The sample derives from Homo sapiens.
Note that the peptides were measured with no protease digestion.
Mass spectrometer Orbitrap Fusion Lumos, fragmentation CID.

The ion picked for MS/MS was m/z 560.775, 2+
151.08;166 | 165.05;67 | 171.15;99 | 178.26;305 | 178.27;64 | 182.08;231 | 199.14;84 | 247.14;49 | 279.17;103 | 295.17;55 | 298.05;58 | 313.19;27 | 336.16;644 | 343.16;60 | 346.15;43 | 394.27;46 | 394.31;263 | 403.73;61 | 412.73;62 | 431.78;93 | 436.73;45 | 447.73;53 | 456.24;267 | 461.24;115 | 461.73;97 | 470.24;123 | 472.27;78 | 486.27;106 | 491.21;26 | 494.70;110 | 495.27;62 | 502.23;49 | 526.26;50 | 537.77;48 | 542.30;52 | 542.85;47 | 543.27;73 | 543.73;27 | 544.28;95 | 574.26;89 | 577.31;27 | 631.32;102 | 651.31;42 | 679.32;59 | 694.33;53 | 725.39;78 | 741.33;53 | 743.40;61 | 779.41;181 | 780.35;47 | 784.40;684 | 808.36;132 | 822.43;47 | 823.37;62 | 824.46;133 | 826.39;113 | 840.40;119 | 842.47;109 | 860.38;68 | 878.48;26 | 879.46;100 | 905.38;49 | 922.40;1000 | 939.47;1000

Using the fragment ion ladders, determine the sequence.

At charge 2+, a precursor m/z of 560.775 gives a neutral mass of 1119.535 Da.

For the y series, read from the C-terminus and start from water plus a proton (19.018):
y1 182.08: +163.06 = Y
y2 295.17: +113.09 = L/I
y(n) 694.33: +399.16 = a gap, not read here
y(n) 808.36: +114.03 = N
y(n) 922.40: +114.04 = N
Subtracting the last y ion from MH+: 198.14 = a gap consistent with V + V

b ladder (N-terminus first), start = proton (1.007):
b2 199.14: +198.13 = a gap consistent with V + V
b3 313.19: +114.05 = N
b(n) 679.32: +366.13 = a gap, not read here
b(n) 826.39: +147.07 = F
b(n) 939.47: +113.08 = L/I
Subtract the last b ion from the whole peptide (MH+, less water): 163.06 = Y

Between the cleavages of b 679.32 and y 694.33, by the precursor mass: 252.10 = a gap that may be D + H (this step gives no order)

Putting the steps together: {198.13}NN{252.10}FLY. This is not a full sequence. L = Leu or Ile.

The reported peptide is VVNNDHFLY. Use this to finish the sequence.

The gap of 198.13 is VV, calculated 198.137.
The gap of 252.10 is DH, calculated 252.086.
Calculated mass 1119.535 Da; observed 1119.535 Da.

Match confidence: 99%
Assigned peaks:
171.15 a2
182.08 y1
199.14 b2
295.17 y2
313.19 b3
461.73 b8-NH3²⁺
470.24 b8²⁺
502.23 y8-H2O²⁺
679.32 b6
694.33 y5
808.36 y6
826.39 b7
905.38 y7-NH3
922.40 y7
939.47 b8